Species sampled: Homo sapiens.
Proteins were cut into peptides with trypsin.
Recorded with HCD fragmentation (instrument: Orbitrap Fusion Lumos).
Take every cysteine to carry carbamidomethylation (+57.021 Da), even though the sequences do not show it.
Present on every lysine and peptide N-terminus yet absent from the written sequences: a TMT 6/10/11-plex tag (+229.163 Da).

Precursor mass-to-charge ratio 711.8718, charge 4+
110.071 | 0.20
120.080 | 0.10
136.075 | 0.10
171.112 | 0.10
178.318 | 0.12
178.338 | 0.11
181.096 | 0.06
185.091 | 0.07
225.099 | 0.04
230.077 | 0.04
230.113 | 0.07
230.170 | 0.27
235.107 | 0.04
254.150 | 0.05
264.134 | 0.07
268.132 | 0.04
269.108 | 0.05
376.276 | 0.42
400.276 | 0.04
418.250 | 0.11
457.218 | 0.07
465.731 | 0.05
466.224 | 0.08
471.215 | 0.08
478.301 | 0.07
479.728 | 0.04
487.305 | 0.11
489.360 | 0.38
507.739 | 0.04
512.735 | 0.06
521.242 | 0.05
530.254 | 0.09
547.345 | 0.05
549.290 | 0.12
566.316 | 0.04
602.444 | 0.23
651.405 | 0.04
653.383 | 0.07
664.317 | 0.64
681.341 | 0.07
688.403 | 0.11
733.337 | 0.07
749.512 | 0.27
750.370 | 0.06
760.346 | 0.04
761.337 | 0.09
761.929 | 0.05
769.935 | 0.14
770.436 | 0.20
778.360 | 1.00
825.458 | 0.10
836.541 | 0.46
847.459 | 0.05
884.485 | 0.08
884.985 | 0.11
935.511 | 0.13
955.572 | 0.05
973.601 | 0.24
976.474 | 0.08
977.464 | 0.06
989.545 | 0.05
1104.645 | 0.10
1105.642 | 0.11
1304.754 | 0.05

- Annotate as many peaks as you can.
  b5	778.360
b4	664.317
y5	836.541
y1	376.276
y2	489.360
y4	749.512
whole tag	230.170
y6	973.601
y3	602.444
y11^2 iso1	770.436
Imm-H	110.071
y11^2	769.935
b3	549.290
y13^2 iso1	884.985
y10^2	688.403
b2	418.250
y6^2	487.305
y7 iso1	1105.642
y7	1104.645
Imm-F	120.080
Imm-Y	136.075
b5-17	761.337
y13^2	884.485
int(TQ)	230.113
y6-18^2	478.301
a5	750.370
int(MH)	269.108
y9	1304.754
int(YA)	235.107
b5-18	760.346
int(DN)	230.077
int(HS)	225.099

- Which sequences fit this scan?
  1) STMDNPTTTQYASLMHSFILK (prob. 99%)

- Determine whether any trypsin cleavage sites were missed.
  No missed cleavages.